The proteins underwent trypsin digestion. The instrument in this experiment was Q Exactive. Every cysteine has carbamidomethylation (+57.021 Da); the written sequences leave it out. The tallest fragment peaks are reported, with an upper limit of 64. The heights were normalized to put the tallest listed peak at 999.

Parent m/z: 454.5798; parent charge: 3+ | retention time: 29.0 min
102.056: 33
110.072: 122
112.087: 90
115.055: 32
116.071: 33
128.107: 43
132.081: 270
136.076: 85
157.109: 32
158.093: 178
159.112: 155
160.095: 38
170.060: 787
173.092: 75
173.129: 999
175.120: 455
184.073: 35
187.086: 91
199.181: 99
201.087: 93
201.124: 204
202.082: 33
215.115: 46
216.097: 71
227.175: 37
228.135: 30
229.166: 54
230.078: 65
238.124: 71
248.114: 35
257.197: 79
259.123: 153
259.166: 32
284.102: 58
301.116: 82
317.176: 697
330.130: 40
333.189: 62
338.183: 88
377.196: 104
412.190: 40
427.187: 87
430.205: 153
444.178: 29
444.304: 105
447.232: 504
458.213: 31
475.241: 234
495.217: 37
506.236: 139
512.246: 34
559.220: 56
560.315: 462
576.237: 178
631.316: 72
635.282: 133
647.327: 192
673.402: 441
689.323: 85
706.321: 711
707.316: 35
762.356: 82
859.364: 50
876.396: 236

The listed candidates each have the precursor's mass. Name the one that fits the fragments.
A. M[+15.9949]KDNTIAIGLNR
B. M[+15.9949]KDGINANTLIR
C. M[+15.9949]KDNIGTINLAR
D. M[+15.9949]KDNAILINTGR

D; M[+15.9949]KDNAILINTGR. The matched b and y ions number 1 for A, 1 for B, 1 for C and 5 for D.

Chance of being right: 0.99
Ion assignments:
175.120 → y1
333.189 → y3
447.232 → y4
560.315 → y5
673.402 → y6
157.109 → y1-18
158.093 → y1-17
215.115 → y2-17
430.205 → y4-17
512.246 → b5-64
559.220 → b5-17
301.116 → int DNA
112.087 → imm. R-17
Likely interfering peptide: WNSVNDATHYR, 3+, precursor 454.88. Ions: y2 338.183, y3 475.241, y5 647.327, y6 762.356, y7 876.396